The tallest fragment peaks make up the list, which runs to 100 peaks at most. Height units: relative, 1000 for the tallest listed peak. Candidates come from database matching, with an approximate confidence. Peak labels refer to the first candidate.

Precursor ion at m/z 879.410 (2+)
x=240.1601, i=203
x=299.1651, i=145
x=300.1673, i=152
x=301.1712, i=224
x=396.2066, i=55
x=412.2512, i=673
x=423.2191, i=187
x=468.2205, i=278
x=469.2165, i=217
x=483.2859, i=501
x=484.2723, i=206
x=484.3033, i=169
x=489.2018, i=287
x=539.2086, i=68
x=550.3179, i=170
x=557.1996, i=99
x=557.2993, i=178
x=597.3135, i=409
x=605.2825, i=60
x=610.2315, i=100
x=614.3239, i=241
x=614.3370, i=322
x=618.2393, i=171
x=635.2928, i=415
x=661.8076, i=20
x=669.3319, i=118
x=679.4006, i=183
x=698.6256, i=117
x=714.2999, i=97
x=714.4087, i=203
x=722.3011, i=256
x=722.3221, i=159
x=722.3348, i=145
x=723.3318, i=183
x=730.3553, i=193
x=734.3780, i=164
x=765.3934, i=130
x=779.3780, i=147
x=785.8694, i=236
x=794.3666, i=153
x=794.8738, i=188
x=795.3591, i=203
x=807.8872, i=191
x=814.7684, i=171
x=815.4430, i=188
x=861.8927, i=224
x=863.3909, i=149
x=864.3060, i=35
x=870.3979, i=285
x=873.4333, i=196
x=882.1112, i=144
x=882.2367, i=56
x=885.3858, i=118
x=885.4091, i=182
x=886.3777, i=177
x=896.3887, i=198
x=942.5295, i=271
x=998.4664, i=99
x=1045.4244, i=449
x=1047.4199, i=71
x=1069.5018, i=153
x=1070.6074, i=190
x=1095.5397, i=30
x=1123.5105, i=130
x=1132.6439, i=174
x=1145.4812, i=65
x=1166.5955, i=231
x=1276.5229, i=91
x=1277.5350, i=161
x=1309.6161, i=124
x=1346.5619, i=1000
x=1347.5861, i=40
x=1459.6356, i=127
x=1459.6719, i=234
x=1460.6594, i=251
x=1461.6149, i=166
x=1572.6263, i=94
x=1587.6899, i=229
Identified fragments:
y3: 423.2191
y5: 635.2928
y6: 722.3348
y7: 885.4091
y8: 1045.4244
y11: 1346.5619
y12: 1459.6719
y13: 1587.6899
y13 2+: 794.3666
b2: 299.1651
b3: 412.2512
b4: 483.2859
b5: 614.3370
b7: 873.4333
b9: 1123.5105
b5-NH3: 597.3135
parent-H2O 2+: 870.3979
y13 2+ iso1: 794.8738
Peptide candidates:
* [Carbamidomethyl]-IQLAMVC[Carbamidomethyl]YSPDFEK [good]
PTMs: carbamidomethylation on the N-terminus and carbamidomethylation on C7
Monoisotopic mass: 1756.8164 Da
Backbone bonds with an ion: 10 of 13
Taxon: Mus musculus
Observed mass: 1756.805 Da

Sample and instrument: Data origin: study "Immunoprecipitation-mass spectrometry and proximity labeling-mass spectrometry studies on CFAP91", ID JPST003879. The sample analysed here came from Mus musculus. The study asks which proteins interact with or lie close to the radial spoke 3 protein CFAP91 in mouse testis and sperm. Testis lysates from wild-type mice and from Cfap91 knockout mice rescued with a CFAP91-BioID2-3xFLAG transgene were immunoprecipitated with anti-FLAG. Sperm from the same genotypes were biotin-labelled and streptavidin pull-downs were analysed by LC-MS/MS. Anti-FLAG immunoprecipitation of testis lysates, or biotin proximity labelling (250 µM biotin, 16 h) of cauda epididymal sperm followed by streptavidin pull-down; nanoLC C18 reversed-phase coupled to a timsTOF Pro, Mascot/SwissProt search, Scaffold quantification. Sample conditions: method: nanoLC-MS/MS, timsTOF Pro. Digestion: trypsin.